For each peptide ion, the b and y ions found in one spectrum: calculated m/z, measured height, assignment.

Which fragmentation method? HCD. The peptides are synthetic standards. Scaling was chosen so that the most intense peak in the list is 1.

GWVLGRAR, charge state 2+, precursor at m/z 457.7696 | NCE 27
175.12, 0.24 y(1)
230.14, 0.03 y(4) 2+
244.11, 1.00 b(2)
246.16, 0.06 y(2)
286.68, 0.11 y(5) 2+
336.22, 0.23 y(6) 2+
343.18, 0.37 b(3)
402.26, 0.02 y(3)
429.26, 0.10 y(7) 2+
456.26, 0.04 b(4)
459.28, 0.25 y(4)
572.36, 0.35 y(5)
669.38, 0.08 b(6)
671.43, 0.21 y(6)
740.42, 0.13 b(7)

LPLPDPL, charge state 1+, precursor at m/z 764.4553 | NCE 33
211.14, 0.31 b(2)
229.15, 1.00 y(2)
324.23, 0.15 b(3)
344.18, 0.12 y(3)
421.28, 0.03 b(4)
441.23, 0.49 y(4)
536.31, 0.28 b(5)
554.32, 0.08 y(5)
651.37, 0.09 y(6)

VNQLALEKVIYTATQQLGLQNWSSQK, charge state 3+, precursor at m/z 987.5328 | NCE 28
147.11, 0.08 y(1)
214.12, 0.07 b(2)
225.12, 0.01 y(4) 2+
275.17, 0.05 y(2)
342.18, 0.21 b(3)
362.20, 0.21 y(3)
449.24, 0.36 y(4)
455.26, 0.10 b(4)
498.30, 0.03 b(9) 2+
526.30, 0.12 b(5)
554.84, 0.02 b(10) 2+
580.81, 0.04 y(10) 2+
635.31, 0.16 y(5)
639.38, 0.10 b(6)
644.84, 0.01 y(11) 2+
686.90, 0.04 b(12) 2+
708.87, 0.01 y(12) 2+
722.41, 0.02 b(13) 2+
749.36, 0.32 y(6)
768.43, 0.12 b(7)
772.94, 0.06 b(14) 2+
836.97, 0.04 b(15) 2+
845.43, 0.01 y(15) 2+
877.42, 0.28 y(7)
896.52, 0.05 b(8)
901.00, 0.12 b(16) 2+
957.54, 0.10 b(17) 2+
986.05, 0.01 b(18) 2+
990.50, 0.16 y(8)
995.59, 0.19 b(9)
1047.52, 1.00 y(9)
1108.67, 0.31 b(10)
1160.61, 0.35 y(10)
1161.61, 0.21 y(20) 2+
1163.64, 0.02 b(21) 2+
1253.67, 0.02 y(22) 2+
1256.68, 0.02 b(22) 2+
1288.66, 0.14 y(11)
1372.78, 0.06 b(12)
1416.72, 0.05 y(12)
1443.82, 0.06 b(13)
1517.77, 0.06 y(13)
1544.87, 0.02 b(14)
1588.81, 0.01 y(14)
1672.93, 0.02 b(15)
1689.86, 0.01 y(15)

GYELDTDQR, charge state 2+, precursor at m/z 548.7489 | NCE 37
175.12, 0.12 y(1)
221.09, 0.48 b(2)
303.18, 1.00 y(2)
350.13, 0.10 b(3)
418.20, 0.08 y(3)
519.25, 0.36 y(4)
634.28, 0.43 y(5)
747.36, 0.39 y(6)
876.41, 0.27 y(7)

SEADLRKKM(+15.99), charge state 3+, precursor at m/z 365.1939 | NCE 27
166.05, 0.10 y(1)
217.08, 0.19 b(2)
288.12, 0.02 b(3)
294.15, 0.03 y(2)
346.22, 0.67 y(5) 2+
403.15, 0.02 b(4)
403.73, 0.09 y(6) 2+
422.24, 0.02 y(3)
439.25, 1.00 y(7) 2+
503.77, 0.30 y(8) 2+
691.43, 0.02 y(5)
806.46, 0.01 y(6)

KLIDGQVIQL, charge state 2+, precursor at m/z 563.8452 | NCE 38
132.10, 0.34 y(1)
242.19, 0.06 b(2)
260.16, 0.26 y(2)
328.19, 0.05 b(6) 2+
355.27, 0.23 b(3)
373.24, 0.03 y(3)
470.30, 0.25 b(4)
527.32, 0.08 b(5)
655.38, 0.83 b(6)
754.45, 1.00 b(7)
867.53, 0.20 b(8)
995.59, 0.02 b(9)